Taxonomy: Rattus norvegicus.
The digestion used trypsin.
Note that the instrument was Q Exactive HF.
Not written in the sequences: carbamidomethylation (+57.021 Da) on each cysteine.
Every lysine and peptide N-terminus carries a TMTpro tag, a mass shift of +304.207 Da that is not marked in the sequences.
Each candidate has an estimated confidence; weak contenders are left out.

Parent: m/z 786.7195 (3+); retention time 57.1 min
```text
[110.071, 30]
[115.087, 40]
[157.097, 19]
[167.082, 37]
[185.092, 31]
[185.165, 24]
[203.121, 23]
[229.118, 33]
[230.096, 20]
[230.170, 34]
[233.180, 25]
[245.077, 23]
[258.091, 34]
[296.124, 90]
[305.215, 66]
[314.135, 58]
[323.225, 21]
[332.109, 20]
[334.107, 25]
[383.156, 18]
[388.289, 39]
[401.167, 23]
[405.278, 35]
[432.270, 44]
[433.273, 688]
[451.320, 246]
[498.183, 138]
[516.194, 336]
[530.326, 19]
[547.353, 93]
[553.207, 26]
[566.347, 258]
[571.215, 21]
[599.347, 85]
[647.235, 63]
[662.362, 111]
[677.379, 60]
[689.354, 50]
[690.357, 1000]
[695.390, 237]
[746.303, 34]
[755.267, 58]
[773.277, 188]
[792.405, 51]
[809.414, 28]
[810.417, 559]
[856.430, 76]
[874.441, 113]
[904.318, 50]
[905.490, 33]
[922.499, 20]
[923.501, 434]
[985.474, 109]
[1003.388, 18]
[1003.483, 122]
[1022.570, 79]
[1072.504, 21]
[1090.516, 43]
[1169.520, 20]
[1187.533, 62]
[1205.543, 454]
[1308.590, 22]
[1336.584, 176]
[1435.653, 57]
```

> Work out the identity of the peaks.
451.32  y1
566.35  y2
695.39  y3
810.42  y4
923.50  y5
1022.57  y6
433.27  b1
530.33  b2
690.36  b3
874.44  b5
1003.48  b6
1090.52  b7
1205.54  b8
1336.58  b9
1435.65  b10
677.38  y3-H2O
792.41  y4-H2O
905.49  y5-H2O
856.43  b5-H2O
985.47  b6-H2O
1072.50  b7-H2O
1187.53  b8-H2O
405.28  a1
662.36  a3
1308.59  a9
157.10  int PS-CO
167.08  int PS-H2O
185.09  int PS
229.12  int ID
230.10  int PC-CO
245.08  int DE
258.09  int PC
296.12  int PSE-H2O
314.14  int PSE
332.11  int ESD
334.11  int SDM
401.17  int PSES
516.19  int PSESD
571.22  int PCPSE
647.24  int PSESDM
305.22  cleaved tag

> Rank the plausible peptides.
- QPCPSESDMVIDEDK: firm

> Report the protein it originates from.
PC4 and SFRS1-interacting protein (Psip1, Q812D1), residues 201 to 215.

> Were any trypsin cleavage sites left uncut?
No missed cleavages.

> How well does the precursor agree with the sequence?
With a calculated m/z of 786.7198, the error comes to -0.4 ppm.